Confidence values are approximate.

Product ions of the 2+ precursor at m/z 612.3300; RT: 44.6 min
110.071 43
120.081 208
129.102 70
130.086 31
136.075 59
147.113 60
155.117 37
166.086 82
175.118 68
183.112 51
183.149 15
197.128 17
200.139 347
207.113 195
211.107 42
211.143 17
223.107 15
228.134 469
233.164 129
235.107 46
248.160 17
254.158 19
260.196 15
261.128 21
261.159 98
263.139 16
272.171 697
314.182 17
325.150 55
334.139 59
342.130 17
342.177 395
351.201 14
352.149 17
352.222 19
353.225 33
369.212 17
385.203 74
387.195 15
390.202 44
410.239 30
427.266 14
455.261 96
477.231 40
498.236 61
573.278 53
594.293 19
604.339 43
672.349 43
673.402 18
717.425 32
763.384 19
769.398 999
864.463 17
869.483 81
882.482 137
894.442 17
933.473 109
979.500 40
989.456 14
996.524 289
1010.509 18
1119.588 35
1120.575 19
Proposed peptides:
- NLNLPVWDPR [secure]
Mods: none; Formula: C56H86N16O15; Backbone bonds with an ion: 8 of 9; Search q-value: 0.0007; Stretches of unproven order: N1-L2
Peak assignments: 175.12 y1 | 183.15 LP-CO internal | 197.13 PV internal | 200.14 a2 | 211.11 b2-NH3 | 211.14 LP internal | 228.13 b2 | 254.16 y2-H2O | 272.17 y2 | 314.18 a3 | 325.15 b3-NH3 | 342.18 b3 | 385.20 y6^2+ | 387.20 y3 | 427.27 a4 | 455.26 b4 | 498.24 PVWD internal | 573.28 y4 | 672.35 y5 | 769.40 y6 | 864.46 y7-H2O | 882.48 y7 | 979.50 y8-NH3 | 996.52 y8

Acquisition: Conditions of this sample: run type: standard; material: synthetic tryptic peptide pool. Tandem mass spectra were obtained on Orbitrap Fusion ETD by means of HCD fragmentation. No biological sample was used; the peptides were synthesised.